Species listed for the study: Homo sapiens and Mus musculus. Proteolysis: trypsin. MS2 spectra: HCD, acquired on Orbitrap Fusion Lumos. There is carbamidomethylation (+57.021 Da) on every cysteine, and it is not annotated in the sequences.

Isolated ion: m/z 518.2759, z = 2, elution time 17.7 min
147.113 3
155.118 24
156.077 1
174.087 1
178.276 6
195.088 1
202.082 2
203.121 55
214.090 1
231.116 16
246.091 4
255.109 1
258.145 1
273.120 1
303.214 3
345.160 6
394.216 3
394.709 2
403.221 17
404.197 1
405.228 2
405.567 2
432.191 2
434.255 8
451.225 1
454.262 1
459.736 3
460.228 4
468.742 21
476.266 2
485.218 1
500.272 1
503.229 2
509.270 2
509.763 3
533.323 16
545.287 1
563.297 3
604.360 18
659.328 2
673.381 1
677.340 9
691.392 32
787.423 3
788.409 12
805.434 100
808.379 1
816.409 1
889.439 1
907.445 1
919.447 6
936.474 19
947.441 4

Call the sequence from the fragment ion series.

The neutral mass calculated from the precursor m/z 518.2759 and charge 2+ is 1034.537 Da.

The y ions, taken from the C-terminus, build up from water plus a proton (19.018):
y1 147.113: +128.095 = K
y2 303.214: +156.101 = R
y3 434.255: +131.041 = M
y4 533.323: +99.068 = V
y5 604.360: +71.037 = A
y6 691.392: +87.032 = S
y7 805.434: +114.042 = N
y8 936.474: +131.040 = M
MH+ exceeds the last y ion by 99.07, corresponding to V

The b ions, taken from the N-terminus, build up from a proton (1.007):
b2 231.116: +230.109 = maybe E + T, or M + V; order not shown
b3 345.160: +114.044 = N
b4 432.191: +87.031 = S
b5 503.229: +71.038 = A
b 889.439: +386.210 = a gap, left open
Remainder from the last b ion to MH+ minus water: 128.09 = K

VMNSAVMRK, calculated mass 1034.537 Da, is the peptide that was matched.

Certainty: 0.99
Matched peaks:
- y1, 147.113
- y2, 303.214
- y3, 434.255
- y4, 533.323
- y5, 604.360
- y6, 691.392
- y7, 805.434
- y7++, 403.221
- y8, 936.474
- y8++, 468.742
- b2, 231.116
- b3, 345.160
- b4, 432.191
- b5, 503.229
- b8, 889.439
- y6-H2O, 673.381
- y7-H2O, 787.423
- y7-NH3, 788.409
- y7-H2O++, 394.216
- y7-NH3++, 394.709
- y8-NH3, 919.447
- y8-H2O++, 459.736
- y8-NH3++, 460.228
- b5-H2O, 485.218
- a2, 203.121
- a4, 404.197
- precursor-H2O++, 509.270
- precursor-NH3++, 509.763
- int(NS-CO), 174.087
- int(NS), 202.082
- int(MN), 246.091
- int(NSA-H2O), 255.109
- int(SAV), 258.145
- int(NSA), 273.120